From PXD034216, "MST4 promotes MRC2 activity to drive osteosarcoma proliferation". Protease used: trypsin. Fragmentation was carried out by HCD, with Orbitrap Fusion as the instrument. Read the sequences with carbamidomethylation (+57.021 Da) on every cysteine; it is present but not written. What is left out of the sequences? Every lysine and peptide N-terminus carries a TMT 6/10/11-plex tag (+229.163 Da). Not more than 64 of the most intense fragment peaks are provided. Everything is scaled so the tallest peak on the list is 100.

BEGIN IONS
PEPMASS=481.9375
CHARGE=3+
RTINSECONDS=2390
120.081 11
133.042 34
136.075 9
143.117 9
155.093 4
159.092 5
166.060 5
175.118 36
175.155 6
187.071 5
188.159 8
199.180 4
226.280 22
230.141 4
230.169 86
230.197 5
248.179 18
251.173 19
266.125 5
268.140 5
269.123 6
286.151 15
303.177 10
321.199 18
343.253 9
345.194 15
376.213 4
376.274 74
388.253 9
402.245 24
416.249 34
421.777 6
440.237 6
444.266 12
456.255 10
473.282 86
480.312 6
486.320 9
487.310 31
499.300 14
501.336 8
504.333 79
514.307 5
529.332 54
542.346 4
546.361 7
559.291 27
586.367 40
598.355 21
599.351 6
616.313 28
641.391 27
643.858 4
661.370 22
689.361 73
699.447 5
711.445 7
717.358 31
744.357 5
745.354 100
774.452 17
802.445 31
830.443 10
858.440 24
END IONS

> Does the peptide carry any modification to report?
Yes, namely deamidation on N3.

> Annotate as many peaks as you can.
| m/z | ion |
|---|---|
| 175.118 | y1 |
| 303.177 | y2 |
| 402.245 | y3 |
| 473.282 | y4 |
| 586.367 | y5 |
| 699.447 | y6 |
| 345.194 | b1 |
| 444.266 | b2 |
| 559.291 | b3 |
| 616.313 | b4 |
| 745.354 | b5 |
| 858.440 | b6 |
| 286.151 | y2-NH3 |
| 456.255 | y4-NH3 |
| 717.358 | a5 |
| 830.443 | a6 |
| 230.169 | tag ion |

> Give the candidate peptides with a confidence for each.
DVN(+0.98)GELIAVQR - confident, 99%

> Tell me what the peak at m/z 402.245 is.
The identity of the m/z 402.245 peak is y3: the last 3 residues (VQR), charge 1+.

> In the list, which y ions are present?
y1, y2, y3, y4, y5 and y6.